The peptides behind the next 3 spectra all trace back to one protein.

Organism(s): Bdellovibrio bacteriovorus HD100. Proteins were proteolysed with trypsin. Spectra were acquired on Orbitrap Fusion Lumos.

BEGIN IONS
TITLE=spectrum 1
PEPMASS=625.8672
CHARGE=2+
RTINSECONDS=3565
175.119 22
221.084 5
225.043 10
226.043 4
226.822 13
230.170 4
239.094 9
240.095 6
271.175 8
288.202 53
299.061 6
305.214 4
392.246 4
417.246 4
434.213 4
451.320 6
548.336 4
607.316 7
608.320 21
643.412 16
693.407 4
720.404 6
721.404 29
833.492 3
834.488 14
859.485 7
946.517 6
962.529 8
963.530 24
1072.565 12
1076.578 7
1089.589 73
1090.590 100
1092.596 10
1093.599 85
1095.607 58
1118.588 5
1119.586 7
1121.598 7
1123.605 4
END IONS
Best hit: (tmtpro)-SSEIIELR
Certainty: very strong
Annotated peaks: 175.119 = y1, 288.202 = y2, 417.246 = y3, 643.412 = y5, 859.485 = y7, 392.246 = b1, 608.320 = b3, 721.404 = b4, 834.488 = b5, 963.530 = b6, 271.175 = y2-NH3, 693.407 = a4, 305.214 = cleaved tag

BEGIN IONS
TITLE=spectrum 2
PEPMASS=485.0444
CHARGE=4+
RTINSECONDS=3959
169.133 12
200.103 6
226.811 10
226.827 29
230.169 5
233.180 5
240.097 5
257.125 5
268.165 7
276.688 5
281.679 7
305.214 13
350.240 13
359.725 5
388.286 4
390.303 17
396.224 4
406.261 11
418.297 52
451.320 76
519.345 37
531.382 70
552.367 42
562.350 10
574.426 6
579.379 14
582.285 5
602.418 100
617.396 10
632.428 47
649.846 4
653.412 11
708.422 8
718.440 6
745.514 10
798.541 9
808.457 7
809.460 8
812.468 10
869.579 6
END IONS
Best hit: (tmtpro)-ILAPVAQGETTTK(tmtpro)
Certainty: very strong
Annotated peaks: 451.320 = y1, 552.367 = y2, 276.688 = y2++, 653.412 = y3, 418.297 = b1, 531.382 = b2, 602.418 = b3, 798.541 = b5, 869.579 = b6, 390.303 = a1, 574.426 = a3, 200.103 = AQ internal, 257.125 = AQG internal, 268.165 = APV internal, 396.224 = PVAQ internal, 582.285 = PVAQGE internal, 305.214 = cleaved tag

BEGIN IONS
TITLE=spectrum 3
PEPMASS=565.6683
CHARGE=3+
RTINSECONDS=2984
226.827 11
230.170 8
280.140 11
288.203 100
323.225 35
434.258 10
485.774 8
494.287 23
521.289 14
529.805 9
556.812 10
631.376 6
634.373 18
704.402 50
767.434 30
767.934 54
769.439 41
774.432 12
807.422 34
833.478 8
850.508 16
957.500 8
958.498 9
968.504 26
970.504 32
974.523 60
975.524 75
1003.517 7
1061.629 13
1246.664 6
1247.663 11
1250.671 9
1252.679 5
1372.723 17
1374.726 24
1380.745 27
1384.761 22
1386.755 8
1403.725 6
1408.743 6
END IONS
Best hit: (tmtpro)-ESLPEK(tmtpro)DLR
Certainty: strong
Annotated peaks: 288.203 = y2, 1061.629 = y6, 631.376 = y8++, 434.258 = b1, 521.289 = b2, 634.373 = b3, 704.402 = b7++, 774.432 = PEK(tmtpro)D internal

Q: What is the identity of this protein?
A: DNA gyrase subunit B (gyrB, Q6MRR8).

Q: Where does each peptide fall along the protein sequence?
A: ILAPVAQGETTTK (153-165), ESLPEKDLR (574-582), SSEIIELR (686-693).

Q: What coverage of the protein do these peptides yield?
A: Sequence coverage is 4% (30 of 806 residues).